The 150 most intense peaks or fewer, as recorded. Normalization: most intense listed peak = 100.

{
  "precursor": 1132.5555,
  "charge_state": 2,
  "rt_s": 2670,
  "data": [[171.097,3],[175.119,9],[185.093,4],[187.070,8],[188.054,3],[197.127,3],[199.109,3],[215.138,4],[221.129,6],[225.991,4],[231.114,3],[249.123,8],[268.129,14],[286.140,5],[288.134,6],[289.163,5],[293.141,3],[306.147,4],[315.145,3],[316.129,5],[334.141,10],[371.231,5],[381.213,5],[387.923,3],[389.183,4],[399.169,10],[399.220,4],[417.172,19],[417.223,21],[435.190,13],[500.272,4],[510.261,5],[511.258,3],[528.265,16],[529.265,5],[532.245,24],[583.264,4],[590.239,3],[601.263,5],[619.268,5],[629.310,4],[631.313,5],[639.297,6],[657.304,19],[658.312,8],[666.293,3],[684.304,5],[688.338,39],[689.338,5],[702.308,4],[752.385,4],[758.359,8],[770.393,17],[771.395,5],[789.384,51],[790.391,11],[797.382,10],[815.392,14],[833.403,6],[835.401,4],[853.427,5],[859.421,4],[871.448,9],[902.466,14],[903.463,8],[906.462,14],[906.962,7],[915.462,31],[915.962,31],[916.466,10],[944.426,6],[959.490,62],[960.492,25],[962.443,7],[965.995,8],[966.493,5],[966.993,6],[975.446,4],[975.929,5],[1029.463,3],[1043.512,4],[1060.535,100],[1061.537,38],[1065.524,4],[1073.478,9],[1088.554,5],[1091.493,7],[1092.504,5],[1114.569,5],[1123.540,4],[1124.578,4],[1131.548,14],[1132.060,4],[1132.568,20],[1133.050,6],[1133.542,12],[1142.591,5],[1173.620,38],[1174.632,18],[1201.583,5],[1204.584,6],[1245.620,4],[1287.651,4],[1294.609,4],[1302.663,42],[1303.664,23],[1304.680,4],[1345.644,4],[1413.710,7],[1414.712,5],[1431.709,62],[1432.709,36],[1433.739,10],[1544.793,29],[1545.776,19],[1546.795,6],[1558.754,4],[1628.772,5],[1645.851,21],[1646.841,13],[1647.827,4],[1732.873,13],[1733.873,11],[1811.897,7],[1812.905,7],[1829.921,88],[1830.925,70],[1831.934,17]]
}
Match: EGFTPSTLEEITGLTGVDQNR (0.99)
Modifications: none; Chemical formula: C96H154N26O37; Calculated mass: 2263.0968 Da; Matched intensity: 80%; Bond coverage: 19 of 20; Source protein: Rubisco accumulation factor 1.2, chloroplastic (LOC107808875, A0A1S4BJ58)
Peak identities: 175.119 y1, 289.163 y2, 417.223 y3, 631.313 y5, 688.338 y6, 789.384 y7, 902.466 y8, 959.490 y9, 1060.535 y10, 1173.620 y11, 1302.663 y12, 1431.709 y13, 1544.793 y14, 1645.851 y15, 1829.921 y17, 915.462 y17^2+, 965.995 y18^2+, 187.070 b2, 334.141 b3, 435.190 b4, 532.245 b5, 619.268 b6, 833.403 b8, 962.443 b9, 1091.493 b10, 1204.584 b11, 1732.873 b17, 1043.512 y10-NH3, 1413.710 y13-H2O, 1811.897 y17-H2O, 906.462 y17-H2O^2+, 316.129 b3-H2O, 417.172 b4-H2O, 601.263 b6-H2O, 702.308 b7-H2O, 815.392 b8-H2O, 944.426 b9-H2O, 1073.478 b10-H2O, 1558.754 b15-H2O, 306.147 a3, 1123.540 p-H2O^2+, 185.093 internal-PS, 197.127 internal-TL-H2O, 199.109 internal-TP, 215.138 internal-TL, 221.129 internal-FT-CO, 231.114 internal-FT-H2O, 249.123 internal-FT, 268.129 internal-TPS-H2O, 286.140 internal-TPS, 371.231 internal-LTGV, 528.265 internal-PSTLE, 657.304 internal-PSTLEE, 529.265 internal-PSTLE 13C, 658.312 internal-PSTLEE 13C, 689.338 y6 13C, 790.391 y7 13C, 903.463 y8 13C, 906.962 y17-H2O^2+ 13C, 915.962 y17^2+ 13C, 916.466 y17^2+ 13C2, 960.492 y9 13C, 966.493 y18^2+ 13C, 966.993 y18^2+ 13C2, 1061.537 y10 13C, 1092.504 b10 13C, 1174.632 y11 13C, 1303.664 y12 13C, 1414.712 y13-H2O 13C, 1432.709 y13 13C, 1646.841 y15 13C, 1733.873 b17 13C, 1812.905 y17-H2O 13C, 1830.925 y17 13C, 1831.934 y17 13C2

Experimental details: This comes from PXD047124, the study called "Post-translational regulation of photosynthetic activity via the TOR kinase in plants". The biological source of the sample is Nicotiana benthamiana. Sample conditions: material: leaf; treatment: biotin labelling; time: 30 min; extract: streptavidin enrichment of biotinylated proteins. Digestion protease: trypsin. The instrument was Q Exactive, and the fragmentation method was HCD.